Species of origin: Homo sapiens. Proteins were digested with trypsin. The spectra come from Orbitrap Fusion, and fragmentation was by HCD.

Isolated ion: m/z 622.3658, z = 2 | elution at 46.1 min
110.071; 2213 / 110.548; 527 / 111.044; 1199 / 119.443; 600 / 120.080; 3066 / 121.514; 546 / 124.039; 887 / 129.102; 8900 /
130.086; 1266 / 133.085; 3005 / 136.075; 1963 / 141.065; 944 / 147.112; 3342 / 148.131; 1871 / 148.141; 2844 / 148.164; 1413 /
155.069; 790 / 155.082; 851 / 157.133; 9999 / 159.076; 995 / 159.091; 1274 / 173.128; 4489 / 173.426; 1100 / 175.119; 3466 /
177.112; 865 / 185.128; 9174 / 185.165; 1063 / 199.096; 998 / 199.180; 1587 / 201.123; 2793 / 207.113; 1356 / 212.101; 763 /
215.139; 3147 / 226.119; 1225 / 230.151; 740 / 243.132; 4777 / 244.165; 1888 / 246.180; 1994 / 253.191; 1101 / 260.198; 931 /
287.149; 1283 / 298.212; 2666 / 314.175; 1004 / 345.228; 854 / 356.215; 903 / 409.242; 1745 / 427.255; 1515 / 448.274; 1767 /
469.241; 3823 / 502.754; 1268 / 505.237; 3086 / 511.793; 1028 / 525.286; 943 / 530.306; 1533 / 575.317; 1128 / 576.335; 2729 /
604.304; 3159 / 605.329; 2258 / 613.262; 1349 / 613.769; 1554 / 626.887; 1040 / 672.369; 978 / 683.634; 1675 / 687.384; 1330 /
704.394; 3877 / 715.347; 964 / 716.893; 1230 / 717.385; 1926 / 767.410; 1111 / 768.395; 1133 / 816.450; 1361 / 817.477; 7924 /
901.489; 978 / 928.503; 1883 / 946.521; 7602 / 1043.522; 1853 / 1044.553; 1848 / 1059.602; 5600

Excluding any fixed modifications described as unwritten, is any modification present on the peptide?
No modifications to list.

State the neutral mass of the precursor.
A neutral mass of 1242.717 Da follows from (m/z − 1.00728) × 2.

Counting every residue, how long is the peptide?
Residues: 11.

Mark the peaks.
129.102 = y1-H2O, 130.086 = y1-NH3, 147.112 = y1, 157.133 = a2, 185.128 = b2, 246.180 = y2, 298.212 = b3, 356.215 = int. LLE, 409.242 = y7^2, 427.255 = b4, 448.274 = y4, 530.306 = y9^2, 576.335 = y5, 704.394 = y6, 817.477 = y7, 928.503 = y8-H2O, 946.521 = y8, 1059.602 = y9

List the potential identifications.
ALLELQQTTVK (high)

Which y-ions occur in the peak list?
y1, y2, y4, y5, y6, y7, y8 and y9.

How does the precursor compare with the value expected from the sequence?
The calculated m/z is 622.3665, so the error is -1.0 ppm.

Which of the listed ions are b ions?
b2, b3 and b4.

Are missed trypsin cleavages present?
There are none.